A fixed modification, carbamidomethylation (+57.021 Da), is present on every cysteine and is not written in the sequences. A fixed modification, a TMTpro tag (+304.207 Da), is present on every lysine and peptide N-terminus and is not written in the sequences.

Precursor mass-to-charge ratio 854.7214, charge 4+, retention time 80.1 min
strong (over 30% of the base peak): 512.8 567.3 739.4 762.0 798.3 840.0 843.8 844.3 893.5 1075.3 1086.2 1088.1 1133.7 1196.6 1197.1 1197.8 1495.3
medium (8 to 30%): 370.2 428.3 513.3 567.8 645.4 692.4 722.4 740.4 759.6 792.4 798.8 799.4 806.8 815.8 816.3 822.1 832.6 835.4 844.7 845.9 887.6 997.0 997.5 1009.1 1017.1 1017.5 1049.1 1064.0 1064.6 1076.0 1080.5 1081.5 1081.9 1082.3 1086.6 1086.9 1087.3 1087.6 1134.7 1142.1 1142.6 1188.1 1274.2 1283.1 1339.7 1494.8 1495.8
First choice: FTLVRPDRPTTTETIPFDATLPVDRPR
Confidence in the match: near certain, 99%
Modifications: only the fixed ones
Elemental formula: C147[13C]7H248N40[15N]2O45
Calculated monoisotopic mass: 3414.8584 Da
Precursor mass error: -0.6 ppm
Share of listed intensity explained: 48%
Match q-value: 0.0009
Explained peaks: 370.2 [y6++]; 428.3 [y3+]; 512.8 [y9++]; 567.3 [b7++]; 645.4 [b8++]; 692.4 [y12++]; 722.4 [y6-NH3+]; 739.4 [y6+]; 740.4 [y6+ isotope]; 762.0 [y20+++]; 798.3 [b18+++]; 822.1 [b19+++]; 832.6 [y22+++]; 835.4 [y7-NH3+]; 893.5 [b21+++]; 1017.5 [b15++]; 1049.1 [b25+++]; 1064.0 [y19++]; 1081.5 [b26+++]; 1133.7 [b7+]; 1134.7 [b7+ isotope]; 1142.6 [y20++]; 1197.1 [b18++]; 1283.1 [b20++]; 1339.7 [b21++]; 1494.8 [b24++]

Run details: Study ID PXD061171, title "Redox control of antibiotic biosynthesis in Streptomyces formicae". organism=Streptomyces formicae. Conditions of this sample: material: whole-cell biomass; medium: SFM agar; time: 5 days growth. Digestion was done with trypsin. For these measurements the instrument was Orbitrap Eclipse and fragmentation was done by CID. Fragments were measured at unit resolution, so match them within 0.5 m/z.